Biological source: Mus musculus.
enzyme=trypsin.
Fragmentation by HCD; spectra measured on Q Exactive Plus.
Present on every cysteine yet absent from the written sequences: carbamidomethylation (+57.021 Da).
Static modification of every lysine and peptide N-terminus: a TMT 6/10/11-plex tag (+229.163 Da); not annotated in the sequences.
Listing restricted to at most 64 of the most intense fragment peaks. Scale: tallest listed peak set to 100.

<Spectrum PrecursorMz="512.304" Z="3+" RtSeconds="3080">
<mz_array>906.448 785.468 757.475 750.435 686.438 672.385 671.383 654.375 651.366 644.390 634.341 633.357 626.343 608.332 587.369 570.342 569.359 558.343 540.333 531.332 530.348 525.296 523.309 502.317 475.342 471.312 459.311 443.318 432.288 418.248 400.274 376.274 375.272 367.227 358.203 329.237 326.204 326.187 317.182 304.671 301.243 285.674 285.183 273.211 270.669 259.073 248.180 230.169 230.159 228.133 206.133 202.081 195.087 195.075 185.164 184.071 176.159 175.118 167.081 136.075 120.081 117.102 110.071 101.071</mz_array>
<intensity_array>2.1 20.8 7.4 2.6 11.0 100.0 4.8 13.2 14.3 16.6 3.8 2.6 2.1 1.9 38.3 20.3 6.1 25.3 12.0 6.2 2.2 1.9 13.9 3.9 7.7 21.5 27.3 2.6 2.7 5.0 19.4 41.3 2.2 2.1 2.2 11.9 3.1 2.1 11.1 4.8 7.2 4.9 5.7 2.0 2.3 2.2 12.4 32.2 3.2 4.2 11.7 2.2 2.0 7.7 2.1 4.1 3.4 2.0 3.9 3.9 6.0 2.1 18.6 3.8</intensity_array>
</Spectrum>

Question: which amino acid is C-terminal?
Lysine (K)

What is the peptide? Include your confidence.
1) VAASNIVQM[Oxidation]K - 99%

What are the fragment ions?
672.385,b5
376.274,y1
587.369,y3-64
230.169,cleaved tag
459.311,y2-64
558.343,b4
471.312,b3
785.468,b6
400.274,b2
644.390,a5
651.366,y3
523.309,y2
654.375,b5-18
540.333,b4-18
329.237,b1
686.438,y4-64
757.475,a6
301.243,a1
228.133,int. NI
184.071,int. SN-18
101.071,Imm-Q
634.341,y3-17
750.435,y4
633.357,y3-18
443.318,a3
202.081,int. SN
530.348,a4
326.187,y3^2+

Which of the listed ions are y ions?
y1, y2, y3 and y4.